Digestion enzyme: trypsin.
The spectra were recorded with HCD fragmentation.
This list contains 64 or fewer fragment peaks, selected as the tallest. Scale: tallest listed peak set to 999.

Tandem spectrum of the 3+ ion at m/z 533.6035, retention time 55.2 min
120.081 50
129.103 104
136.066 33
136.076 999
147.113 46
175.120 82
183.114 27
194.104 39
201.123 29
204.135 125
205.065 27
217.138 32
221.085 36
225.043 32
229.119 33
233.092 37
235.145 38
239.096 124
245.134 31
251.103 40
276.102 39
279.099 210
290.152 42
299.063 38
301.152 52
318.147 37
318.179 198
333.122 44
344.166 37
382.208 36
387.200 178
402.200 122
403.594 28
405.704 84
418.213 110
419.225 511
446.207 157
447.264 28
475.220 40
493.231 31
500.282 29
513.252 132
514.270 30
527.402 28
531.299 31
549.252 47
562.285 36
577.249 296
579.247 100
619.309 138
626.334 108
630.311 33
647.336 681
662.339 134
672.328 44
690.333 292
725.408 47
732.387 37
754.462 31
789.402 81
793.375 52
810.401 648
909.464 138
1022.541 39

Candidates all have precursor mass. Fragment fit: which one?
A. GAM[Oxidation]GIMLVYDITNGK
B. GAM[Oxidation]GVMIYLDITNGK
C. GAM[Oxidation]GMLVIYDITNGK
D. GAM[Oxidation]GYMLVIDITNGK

GAM[Oxidation]GIMLVYDITNGK (A). Matching b and y ions: 14 for A, 7 for B, 12 for C and 7 for D.

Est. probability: 99%
Explained peaks:
y1-18 129.103
imm Y 136.076
y1 147.113
DI-28 internal 201.123
y2 204.135
M[Oxidation]G internal 205.065
IM-28 internal 217.138
DI internal 229.119
IM internal 245.134
YD-28 internal 251.103
b3 276.102
YD internal 279.099
y3-17 301.152
M[Oxidation]GI internal 318.147
y3 318.179
b4 333.122
b5-64 382.208
y4-17 402.200
y7^2 405.704
a5 418.213
y4 419.225
b5 446.207
YDIT internal 493.231
b6-64 513.252
a6 549.252
b6 577.249
b7-64 626.334
y6-17 630.311
y6 647.336
a7 662.339
b7-18 672.328
b7 690.333
b8-64 725.408
b8 789.402
y7-17 793.375
y7 810.401
y8 909.464